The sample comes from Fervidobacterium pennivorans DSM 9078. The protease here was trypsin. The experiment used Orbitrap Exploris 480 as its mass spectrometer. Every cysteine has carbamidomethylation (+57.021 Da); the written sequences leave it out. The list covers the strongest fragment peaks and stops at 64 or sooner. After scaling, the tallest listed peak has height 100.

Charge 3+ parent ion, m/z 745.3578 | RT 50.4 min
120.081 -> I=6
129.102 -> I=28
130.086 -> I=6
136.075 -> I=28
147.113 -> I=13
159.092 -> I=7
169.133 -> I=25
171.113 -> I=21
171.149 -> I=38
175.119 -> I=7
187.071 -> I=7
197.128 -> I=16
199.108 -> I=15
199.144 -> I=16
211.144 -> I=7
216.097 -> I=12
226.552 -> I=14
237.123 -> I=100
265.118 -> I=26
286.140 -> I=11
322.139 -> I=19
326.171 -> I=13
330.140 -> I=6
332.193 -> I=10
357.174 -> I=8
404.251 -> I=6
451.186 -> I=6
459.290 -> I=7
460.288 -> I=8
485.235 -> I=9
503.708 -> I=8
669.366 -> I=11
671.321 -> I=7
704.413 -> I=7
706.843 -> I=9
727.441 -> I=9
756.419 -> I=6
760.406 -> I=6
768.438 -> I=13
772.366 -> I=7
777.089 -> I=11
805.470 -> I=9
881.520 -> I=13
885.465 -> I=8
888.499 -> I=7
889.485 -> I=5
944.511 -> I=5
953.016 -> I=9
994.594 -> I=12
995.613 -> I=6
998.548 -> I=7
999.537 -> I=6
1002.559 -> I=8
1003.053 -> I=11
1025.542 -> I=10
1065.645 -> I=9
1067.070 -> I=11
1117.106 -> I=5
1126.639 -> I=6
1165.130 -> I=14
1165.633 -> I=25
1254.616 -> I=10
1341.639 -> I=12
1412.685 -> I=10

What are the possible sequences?
VVTNNYMASGGDGYTMLKGQK (99%)

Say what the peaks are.
147.113: y1, 332.193: y3, 460.288: y4, 704.413: y6, 1025.542: y9, 1254.616: y12, 1341.639: y13, 671.321: y13++, 1412.685: y14, 706.843: y14++, 772.366: y15++, 199.144: b2, 129.102: y1-H2O, 130.086: y1-NH3, 171.149: a2, 216.097: internal ASG, 322.139: internal GYT, 330.140: internal TNN, 136.075: immonium Y